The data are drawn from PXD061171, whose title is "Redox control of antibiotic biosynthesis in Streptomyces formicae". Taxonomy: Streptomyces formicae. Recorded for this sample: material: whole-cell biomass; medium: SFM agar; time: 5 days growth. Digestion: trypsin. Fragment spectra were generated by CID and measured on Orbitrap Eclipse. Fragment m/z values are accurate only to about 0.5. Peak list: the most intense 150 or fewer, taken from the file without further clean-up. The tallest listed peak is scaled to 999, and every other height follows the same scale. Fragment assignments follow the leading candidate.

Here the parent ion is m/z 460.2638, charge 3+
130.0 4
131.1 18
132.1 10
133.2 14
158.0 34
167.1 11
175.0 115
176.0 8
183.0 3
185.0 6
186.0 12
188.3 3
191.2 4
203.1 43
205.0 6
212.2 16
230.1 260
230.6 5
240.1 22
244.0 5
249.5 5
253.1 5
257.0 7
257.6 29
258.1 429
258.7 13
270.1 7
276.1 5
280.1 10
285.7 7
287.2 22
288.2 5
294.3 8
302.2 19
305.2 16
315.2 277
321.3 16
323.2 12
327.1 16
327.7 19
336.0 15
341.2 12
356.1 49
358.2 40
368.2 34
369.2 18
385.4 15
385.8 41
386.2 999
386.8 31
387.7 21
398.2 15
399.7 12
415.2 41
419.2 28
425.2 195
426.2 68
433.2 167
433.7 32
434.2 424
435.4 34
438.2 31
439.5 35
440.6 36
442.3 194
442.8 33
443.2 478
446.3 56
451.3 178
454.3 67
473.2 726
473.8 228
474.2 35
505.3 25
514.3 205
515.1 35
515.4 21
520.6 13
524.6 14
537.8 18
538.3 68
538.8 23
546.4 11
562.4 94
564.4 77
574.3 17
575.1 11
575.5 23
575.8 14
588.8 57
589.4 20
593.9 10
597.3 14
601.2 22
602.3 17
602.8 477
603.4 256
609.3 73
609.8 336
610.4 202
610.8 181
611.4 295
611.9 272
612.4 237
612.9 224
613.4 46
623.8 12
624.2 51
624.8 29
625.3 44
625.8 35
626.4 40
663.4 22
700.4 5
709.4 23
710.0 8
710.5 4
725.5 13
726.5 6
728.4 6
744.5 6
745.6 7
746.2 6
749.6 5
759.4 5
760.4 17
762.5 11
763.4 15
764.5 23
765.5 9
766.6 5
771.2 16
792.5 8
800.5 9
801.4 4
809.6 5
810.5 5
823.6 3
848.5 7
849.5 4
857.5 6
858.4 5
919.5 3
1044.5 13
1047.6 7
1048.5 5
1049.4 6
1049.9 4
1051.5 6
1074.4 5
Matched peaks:
158.0: y1-NH3
175.0: y1
258.1: y4++
433.2: b5++
434.2: b1
435.4: b1 isotope
473.2: y8++
505.3: b2
514.3: y4
538.3: b7++
562.4: b3
602.8: b8++
709.4: b4
Possible sequences: {"[TMTpro]-EAGFRPIER": "99%"}
Mods: a TMTpro tag on the N-terminus
Chemical formula: C55[13C]7H100N16[15N]2O17
Calculated monoisotopic mass: 1377.7689 Da
Mass error: +0.5 ppm
Share of listed intensity explained: 29%
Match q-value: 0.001
Source protein: Aminodeoxyfutalosine synthase (mqnE, A0A291QDU6)
Organism: Streptomyces formicae
Measured neutral mass: 1377.770 Da
Residues the ladder does not order: P6-I7